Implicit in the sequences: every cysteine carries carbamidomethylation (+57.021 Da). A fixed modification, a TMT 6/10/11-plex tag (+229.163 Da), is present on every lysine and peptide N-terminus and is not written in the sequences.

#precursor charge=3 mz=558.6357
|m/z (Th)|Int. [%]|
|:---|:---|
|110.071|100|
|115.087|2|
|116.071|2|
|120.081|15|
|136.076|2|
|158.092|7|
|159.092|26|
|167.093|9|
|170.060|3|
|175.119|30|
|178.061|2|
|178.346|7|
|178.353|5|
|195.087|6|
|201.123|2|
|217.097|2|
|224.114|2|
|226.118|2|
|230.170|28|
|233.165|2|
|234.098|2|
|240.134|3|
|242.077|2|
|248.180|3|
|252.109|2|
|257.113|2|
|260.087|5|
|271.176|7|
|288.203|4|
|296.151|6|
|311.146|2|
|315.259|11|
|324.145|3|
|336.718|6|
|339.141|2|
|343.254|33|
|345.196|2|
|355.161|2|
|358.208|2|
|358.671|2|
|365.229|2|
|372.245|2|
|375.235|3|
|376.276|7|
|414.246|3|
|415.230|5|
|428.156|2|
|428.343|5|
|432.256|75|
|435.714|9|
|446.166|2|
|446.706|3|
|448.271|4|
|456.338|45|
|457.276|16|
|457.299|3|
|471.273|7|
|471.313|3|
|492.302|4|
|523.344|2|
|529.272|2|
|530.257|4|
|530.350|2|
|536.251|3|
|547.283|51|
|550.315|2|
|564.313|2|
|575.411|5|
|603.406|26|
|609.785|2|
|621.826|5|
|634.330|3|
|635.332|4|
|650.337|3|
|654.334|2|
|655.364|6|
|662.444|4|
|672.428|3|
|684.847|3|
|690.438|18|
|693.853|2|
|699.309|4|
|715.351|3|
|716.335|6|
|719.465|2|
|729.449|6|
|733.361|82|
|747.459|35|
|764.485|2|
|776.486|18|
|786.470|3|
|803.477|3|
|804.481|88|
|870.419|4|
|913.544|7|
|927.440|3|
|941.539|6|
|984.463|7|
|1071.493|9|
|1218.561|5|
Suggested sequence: LLFSGGHWDGSLR
Certainty: 99%
Modified residues: only the fixed ones
Molecular formula: C74[13C]4H117N20[15N]O20
Error: -2.1 ppm
Backbone bonds with an ion: 12 of 12
Residues whose order the peaks leave open: none
Fragment ions: {"Imm-H": 110.071, "Imm-F": 120.081, "y1-NH3": 158.092, "Imm-W": 159.092, "internal GH-CO": 167.093, "y1": 175.119, "internal GH": 195.087, "internal SL": 201.123, "intact tag": 230.170, "internal DGS-H2O": 242.077, "internal GGH": 252.109, "internal DGS": 260.087, "y2-NH3": 271.176, "y2": 288.203, "internal HW-CO": 296.151, "a1": 315.259, "internal HW": 324.145, "internal SGGH": 339.141, "b1": 343.254, "y3-NH3": 358.208, "y6-NH3²⁺": 358.671, "y3": 375.235, "y4-H2O": 414.246, "y4-NH3": 415.230, "a2": 428.343, "y4": 432.256, "y7²⁺": 435.714, "internal WDGS": 446.166, "b2": 456.338, "b7²⁺": 471.273, "y5-H2O": 529.272, "y5-NH3": 530.257, "y10²⁺": 536.251, "y5": 547.283, "b8²⁺": 564.313, "a3": 575.411, "b3": 603.406, "y11²⁺": 609.785, "b9²⁺": 621.826, "b10²⁺": 650.337, "a4": 662.444, "b4-H2O": 672.428, "b11-H2O²⁺": 684.847, "b4": 690.438, "b11²⁺": 693.853, "y6-H2O": 715.351, "y6-NH3": 716.335, "a5": 719.465, "b5-H2O": 729.449, "y6": 733.361, "b5": 747.459, "a6": 776.486, "b6-H2O": 786.470, "b6": 804.481, "y7": 870.419, "a7": 913.544, "y8": 927.440, "b7": 941.539, "y9": 984.463, "y10": 1071.493, "y11": 1218.561}

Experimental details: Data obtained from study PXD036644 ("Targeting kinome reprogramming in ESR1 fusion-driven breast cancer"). The study's record names Homo sapiens and Mus musculus. Experimental condition: material: patient-derived xenograft tumor; clinical group: ER-positive breast cancer; fraction: 04. Protease for the digest: trypsin. Instrument = LTQ Orbitrap; fragmentation = HCD.